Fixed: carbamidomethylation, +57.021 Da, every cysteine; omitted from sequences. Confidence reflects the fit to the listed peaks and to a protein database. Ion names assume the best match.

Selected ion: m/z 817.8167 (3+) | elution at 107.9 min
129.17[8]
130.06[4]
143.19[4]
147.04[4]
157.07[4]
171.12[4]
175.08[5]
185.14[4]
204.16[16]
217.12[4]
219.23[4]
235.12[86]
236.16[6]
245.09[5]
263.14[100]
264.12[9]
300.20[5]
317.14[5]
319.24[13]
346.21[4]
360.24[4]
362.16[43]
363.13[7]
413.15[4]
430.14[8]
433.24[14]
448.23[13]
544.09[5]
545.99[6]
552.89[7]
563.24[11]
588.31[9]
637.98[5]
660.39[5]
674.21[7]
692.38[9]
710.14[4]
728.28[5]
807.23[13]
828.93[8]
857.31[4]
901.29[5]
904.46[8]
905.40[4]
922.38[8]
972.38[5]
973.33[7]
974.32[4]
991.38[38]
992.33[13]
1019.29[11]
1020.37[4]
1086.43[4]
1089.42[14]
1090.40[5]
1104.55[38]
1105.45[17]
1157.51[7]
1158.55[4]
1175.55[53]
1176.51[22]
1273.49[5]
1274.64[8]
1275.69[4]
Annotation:
1175.55,y23++
588.31,y6+
317.14,y3+
245.09,y5++
147.04,y1+
Sequence: TRVSKGMLFGVVAISFGLVATAVK
Chance of being right: 98%
Other possibilities: n/a
Elemental formula: C113H191N29O29S
Theoretical neutral mass: 2450.4083 Da
Share of listed intensity explained: 10%
Bond coverage: 5 of 23
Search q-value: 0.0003
Taxon: Saccharomyces cerevisiae

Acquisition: Organism: Saccharomyces cerevisiae. Peptides were generated by digestion with trypsin. These spectra were measured on Orbitrap Fusion Lumos. Expect fragment mass errors of up to 0.5 m/z.